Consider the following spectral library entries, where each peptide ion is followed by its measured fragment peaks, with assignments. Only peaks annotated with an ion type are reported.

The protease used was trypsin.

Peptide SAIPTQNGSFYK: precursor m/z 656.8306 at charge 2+
mz 130.087 intensity 22.8 = y1-NH3
mz 131.082 intensity 33.7 = a2
mz 136.076 intensity 33.1 = Imm-Y
mz 147.113 intensity 14.0 = y1
mz 159.076 intensity 13.4 = b2
mz 171.113 intensity 13.7 = int. PT-CO
mz 199.108 intensity 23.1 = int. PT
mz 244.166 intensity 6.5 = a3
mz 272.161 intensity 24.2 = b3
mz 310.176 intensity 8.3 = y2
mz 327.164 intensity 7.1 = int. PTQ
mz 512.744 intensity 7.3 = y9-NH3++
mz 521.256 intensity 91.9 = y9++
mz 577.796 intensity 10.7 = y10++
mz 601.302 intensity 22.6 = y5
mz 715.338 intensity 24.1 = y6
mz 826.372 intensity 8.2 = y7-NH3
mz 843.400 intensity 26.7 = y7
mz 944.444 intensity 38.4 = y8
mz 1041.499 intensity 100.0 = y9
Match confidence: 99%

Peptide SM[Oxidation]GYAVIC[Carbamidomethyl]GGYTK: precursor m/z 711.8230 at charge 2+
mz 129.103 intensity 25.7 = y1-H2O
mz 130.087 intensity 8.6 = y1-NH3
mz 136.076 intensity 29.0 = Imm-Y
mz 147.113 intensity 15.3 = y1
mz 171.077 intensity 44.6 = b2-CH4SO
mz 228.098 intensity 14.9 = b3-CH4SO
mz 235.075 intensity 80.2 = b2
mz 248.159 intensity 7.1 = y2
mz 292.096 intensity 68.7 = b3
mz 525.269 intensity 32.3 = y5
mz 685.300 intensity 61.6 = y6
mz 798.381 intensity 100.0 = y7
mz 897.455 intensity 52.7 = y8
mz 968.486 intensity 71.7 = y9
mz 1131.543 intensity 14.9 = y10
mz 1188.575 intensity 88.9 = y11
Match confidence: 99%

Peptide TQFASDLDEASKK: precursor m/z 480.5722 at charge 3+
mz 101.071 intensity 6.1 = Imm-Q
mz 102.056 intensity 6.8 = Imm-E
mz 120.081 intensity 100.0 = Imm-F
mz 129.103 intensity 71.1 = y1-H2O
mz 130.086 intensity 35.0 = y1-NH3
mz 147.113 intensity 34.8 = y1
mz 202.120 intensity 5.2 = a2
mz 212.103 intensity 6.7 = b2-H2O
mz 230.114 intensity 56.2 = b2
mz 362.240 intensity 10.1 = y3
mz 377.183 intensity 7.2 = b3
mz 433.279 intensity 21.8 = y4
mz 544.308 intensity 7.0 = y5-H2O
mz 562.318 intensity 24.2 = y5
mz 605.800 intensity 9.8 = y11++
mz 677.349 intensity 35.2 = y6
mz 790.433 intensity 11.2 = y7
mz 905.447 intensity 8.3 = y8
mz 992.482 intensity 33.3 = y9
Match confidence: 99%

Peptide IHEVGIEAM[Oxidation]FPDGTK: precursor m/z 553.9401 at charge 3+
mz 120.081 intensity 100.0 = Imm-F
mz 129.102 intensity 27.8 = y1-H2O
mz 130.087 intensity 16.6 = y1-NH3
mz 147.113 intensity 19.5 = y1
mz 251.150 intensity 19.8 = b2
mz 305.182 intensity 21.8 = y3
mz 380.191 intensity 6.2 = b3
mz 517.260 intensity 45.7 = y5
mz 536.284 intensity 28.1 = b5
mz 649.368 intensity 25.3 = b6
mz 664.333 intensity 36.5 = y6
mz 778.407 intensity 9.1 = b7
mz 849.446 intensity 6.3 = b8
mz 882.396 intensity 6.1 = y8
Match confidence: 99%

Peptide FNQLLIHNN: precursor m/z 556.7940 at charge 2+
mz 84.045 intensity 37.2 = Imm-Q-NH3
mz 86.097 intensity 49.7 = Imm-L/I
mz 87.056 intensity 3.7 = Imm-N
mz 101.072 intensity 19.5 = Imm-Q
mz 110.072 intensity 50.6 = Imm-H
mz 120.081 intensity 100.0 = Imm-F
mz 234.123 intensity 5.3 = a2
mz 242.150 intensity 3.5 = int. QL
mz 243.109 intensity 4.9 = int. NQ
mz 245.092 intensity 12.8 = b2-NH3
mz 247.103 intensity 3.0 = y2
mz 251.151 intensity 13.5 = int. IH
mz 252.109 intensity 9.1 = int. HN
mz 262.118 intensity 23.2 = b2
mz 297.157 intensity 3.4 = y5-NH3++
mz 364.235 intensity 2.8 = int. LIH
mz 367.136 intensity 5.4 = y3-NH3
mz 373.151 intensity 5.9 = b3-NH3
mz 384.163 intensity 32.7 = y3
mz 390.177 intensity 13.4 = b3
mz 497.251 intensity 19.2 = y4
mz 503.254 intensity 3.8 = b4
mz 610.331 intensity 22.1 = y5
mz 723.422 intensity 4.9 = y6
Match confidence: 99%

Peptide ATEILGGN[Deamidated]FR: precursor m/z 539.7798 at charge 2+
mz 84.045 intensity 16.2 = Imm-E-H2O
mz 86.097 intensity 37.1 = Imm-L/I
mz 102.055 intensity 18.3 = Imm-E
mz 120.081 intensity 25.9 = Imm-F
mz 145.097 intensity 12.8 = a2
mz 155.082 intensity 26.0 = b2-H2O
mz 173.092 intensity 13.2 = b2
mz 175.119 intensity 8.9 = y1
mz 215.139 intensity 9.3 = int. EI-CO
mz 231.097 intensity 4.5 = int. TE
mz 243.134 intensity 6.3 = int. EI
mz 284.124 intensity 48.1 = b3-H2O
mz 302.135 intensity 26.2 = b3
mz 305.160 intensity 2.5 = y2-NH3
mz 322.188 intensity 100.0 = y2
mz 344.182 intensity 6.4 = int. TEI
mz 387.223 intensity 9.9 = a4
mz 397.207 intensity 7.0 = b4-H2O
mz 415.219 intensity 19.0 = b4
mz 419.203 intensity 2.1 = y3-H2O
mz 437.214 intensity 5.6 = y3
mz 494.235 intensity 8.4 = y4
mz 551.258 intensity 53.3 = y5
mz 664.342 intensity 40.0 = y6
Match confidence: 99%